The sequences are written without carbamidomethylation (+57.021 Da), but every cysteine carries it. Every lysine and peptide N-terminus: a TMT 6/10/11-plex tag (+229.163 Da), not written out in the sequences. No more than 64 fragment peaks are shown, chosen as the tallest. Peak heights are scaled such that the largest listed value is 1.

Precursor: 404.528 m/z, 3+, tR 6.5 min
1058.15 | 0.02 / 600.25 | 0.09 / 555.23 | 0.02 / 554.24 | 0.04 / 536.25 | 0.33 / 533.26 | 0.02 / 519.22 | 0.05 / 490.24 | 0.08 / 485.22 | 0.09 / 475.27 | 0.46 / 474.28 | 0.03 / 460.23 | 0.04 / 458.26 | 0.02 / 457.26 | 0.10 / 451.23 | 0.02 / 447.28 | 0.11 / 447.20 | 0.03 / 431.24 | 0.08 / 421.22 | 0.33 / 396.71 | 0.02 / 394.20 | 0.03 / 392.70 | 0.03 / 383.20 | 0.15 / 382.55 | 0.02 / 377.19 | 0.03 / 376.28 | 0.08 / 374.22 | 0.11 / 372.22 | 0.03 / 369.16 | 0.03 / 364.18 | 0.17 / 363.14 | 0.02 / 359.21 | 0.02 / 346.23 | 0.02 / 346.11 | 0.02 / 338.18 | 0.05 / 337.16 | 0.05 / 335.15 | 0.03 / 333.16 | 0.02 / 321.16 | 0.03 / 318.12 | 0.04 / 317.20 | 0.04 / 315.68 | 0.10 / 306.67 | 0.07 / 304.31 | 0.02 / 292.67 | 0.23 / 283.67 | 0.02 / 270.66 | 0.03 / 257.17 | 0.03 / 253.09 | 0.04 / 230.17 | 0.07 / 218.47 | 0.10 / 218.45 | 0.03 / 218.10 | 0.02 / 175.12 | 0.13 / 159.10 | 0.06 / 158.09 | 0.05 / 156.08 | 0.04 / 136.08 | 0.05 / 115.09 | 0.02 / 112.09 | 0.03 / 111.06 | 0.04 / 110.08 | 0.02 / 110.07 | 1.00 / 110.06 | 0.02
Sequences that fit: {"SGTHN(+0.98)M(+15.99)YR": "high, 99%"}
Monoisotopic mass: 1210.5604 Da
Intensity explained: 69%
Bonds covered: 7 of 7
Order not shown by the fragments: none
Peak labels: 110.07 Imm-H, 475.27 b_3, 536.25 y_4-CH4SO, 421.22 y_3-CH4SO, 364.18 b_5(2+), 383.20 precursor-CH4SO(3+), 175.12 y_1, 447.28 a_3, 374.22 b_2, 457.26 b_3-H2O, 485.22 y_3, 600.25 y_4, 306.67 b_4(2+), 230.17 whole tag, 136.08 Imm-Y, 337.16 y_5-CH4SO(2+), 158.09 y_1-NH3, 338.18 y_2, 317.20 b_1, 253.09 int HN(+0.98), 112.09 Imm-R-NH3, 321.16 y_2-NH3, 369.16 y_5(2+), 346.23 a_2

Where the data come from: The sample material stems from Rattus norvegicus. Conditions of this sample: material: adenohypophysis; multiplexed conditions: negative control and GnRH (gonadorelin) treated. The sample was digested using trypsin. Fragmentation by HCD; spectra measured on Q Exactive HF.